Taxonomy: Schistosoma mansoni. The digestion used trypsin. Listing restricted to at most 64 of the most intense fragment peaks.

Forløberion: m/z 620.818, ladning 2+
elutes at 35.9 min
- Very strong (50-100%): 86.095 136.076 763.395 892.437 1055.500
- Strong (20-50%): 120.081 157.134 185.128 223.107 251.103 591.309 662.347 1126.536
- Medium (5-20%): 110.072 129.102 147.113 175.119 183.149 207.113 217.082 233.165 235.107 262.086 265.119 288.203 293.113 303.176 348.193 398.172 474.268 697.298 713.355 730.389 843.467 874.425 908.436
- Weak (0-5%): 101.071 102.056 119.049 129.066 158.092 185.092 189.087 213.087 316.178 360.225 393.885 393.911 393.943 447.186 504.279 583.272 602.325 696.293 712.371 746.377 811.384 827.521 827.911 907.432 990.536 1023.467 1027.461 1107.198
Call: SYFIQQNNVK (almost certain, 98%)
Calculated monoisotopic mass: 1239.6248 Da | Explained intensity: 36% | Residues whose order the peaks leave open: S1-Y2, N8-V9
Peak assignments: 147.113: y1 | 360.225: y3 | 474.268: y4 | 602.325: y5 | 730.389: y6 | 843.467: y7 | 990.536: y8 | 251.103: b2 | 398.172: b3 | 129.102: y1-H2O | 713.355: y6-NH3 | 223.107: a2 | 86.095: immonium L/I | 101.071: immonium Q | 120.081: immonium F | 136.076: immonium Y
Probable co-eluting peptide: IAYETASSELR (2+), giving 175.119: y1 | 185.128: b2 | 288.203: y2 | 348.193: b3 | 504.279: y4 | 591.309: y5 | 662.347: y6 | 763.395: y7 | 892.437: y8 | 1055.500: y9 | 1126.536: y10